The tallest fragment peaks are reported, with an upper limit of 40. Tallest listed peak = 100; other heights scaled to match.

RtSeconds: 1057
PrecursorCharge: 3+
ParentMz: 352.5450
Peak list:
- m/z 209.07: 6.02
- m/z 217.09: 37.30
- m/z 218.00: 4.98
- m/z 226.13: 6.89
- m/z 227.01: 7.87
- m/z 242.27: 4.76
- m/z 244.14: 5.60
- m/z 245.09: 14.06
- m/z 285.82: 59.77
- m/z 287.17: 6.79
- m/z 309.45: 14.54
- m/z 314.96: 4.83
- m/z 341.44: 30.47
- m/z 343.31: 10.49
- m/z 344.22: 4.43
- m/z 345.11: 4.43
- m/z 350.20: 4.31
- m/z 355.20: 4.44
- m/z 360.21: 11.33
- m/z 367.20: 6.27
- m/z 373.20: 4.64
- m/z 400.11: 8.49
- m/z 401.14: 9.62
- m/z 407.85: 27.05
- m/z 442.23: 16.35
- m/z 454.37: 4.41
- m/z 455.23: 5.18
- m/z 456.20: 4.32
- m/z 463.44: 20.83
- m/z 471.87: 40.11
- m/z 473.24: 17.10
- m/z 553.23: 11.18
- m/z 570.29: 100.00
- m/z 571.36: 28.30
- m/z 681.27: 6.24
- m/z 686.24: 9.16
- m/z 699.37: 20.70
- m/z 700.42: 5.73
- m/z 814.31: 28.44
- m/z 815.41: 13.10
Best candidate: LKDEPLRGK
Assignment confidence: 99%
Share of listed intensity explained: 60%
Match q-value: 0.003
Protein: Swarming motility protein SwrC (swrC, O31501)
Residues: 448-456
Protein's organism: Bacillus subtilis
Precursor neutral mass: 1054.613 Da
Residues the ladder does not order: R7-G8
Fragment matches:
242.27,b2
285.82,y5(2+)
350.20,y6(2+)
360.21,y3
407.85,y7(2+)
455.23,b8(2+)
471.87,y8(2+)
473.24,y4
553.23,y5-NH3
570.29,y5
571.36,y5 isotope
699.37,y6
700.42,y6 isotope
814.31,y7
815.41,y7 isotope

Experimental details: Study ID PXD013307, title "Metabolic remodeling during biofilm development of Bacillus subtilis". The sample was prepared from Bacillus subtilis subsp. subtilis NCIB 3610 = ATCC 6051 = DSM 10. Protease for the digest: trypsin. Fragmented by HCD. MS2 resolution: low (0.5 m/z tolerance).